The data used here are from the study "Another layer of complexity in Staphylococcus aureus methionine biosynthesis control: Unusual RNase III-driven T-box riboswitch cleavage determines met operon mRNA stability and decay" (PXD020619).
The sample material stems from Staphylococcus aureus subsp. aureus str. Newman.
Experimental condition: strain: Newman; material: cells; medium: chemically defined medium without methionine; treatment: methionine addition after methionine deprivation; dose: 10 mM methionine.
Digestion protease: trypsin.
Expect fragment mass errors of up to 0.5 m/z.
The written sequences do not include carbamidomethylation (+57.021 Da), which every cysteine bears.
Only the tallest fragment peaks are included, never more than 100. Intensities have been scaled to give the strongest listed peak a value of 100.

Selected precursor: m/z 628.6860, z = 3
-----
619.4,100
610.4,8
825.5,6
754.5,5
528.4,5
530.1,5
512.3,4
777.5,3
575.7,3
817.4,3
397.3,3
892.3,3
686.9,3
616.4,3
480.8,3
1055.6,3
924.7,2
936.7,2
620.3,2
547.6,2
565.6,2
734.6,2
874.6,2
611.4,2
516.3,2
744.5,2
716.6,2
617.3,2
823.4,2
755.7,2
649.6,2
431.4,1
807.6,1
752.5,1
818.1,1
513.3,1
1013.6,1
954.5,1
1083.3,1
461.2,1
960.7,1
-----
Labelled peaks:
* 397.3 = y3
* 480.8 = b8(2+)
* 512.3 = y4
* 513.3 = y4 iso1
* 686.9 = b12(2+)
* 734.6 = b6
* 754.5 = y6
* 755.7 = y6 iso1
* 825.5 = y7
* 874.6 = y15(2+)
* 924.7 = y8
Best match: K[+8.0142]NK[+8.0142]AEFPEVAELDLVR[+10.0083]
Chance of being right: 0.99
Theoretical neutral mass: 1883.0363 Da; Bonds covered: 7 of 15; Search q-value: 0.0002; Protein: Probable glycine dehydrogenase (decarboxylating) subunit 2 (gcvPB, A6QH79); Residues: 43-58; Observed mass: 1883.036 Da; Residues whose order the peaks leave open: N2-F6, P7-E8, E11-L12, L14-R16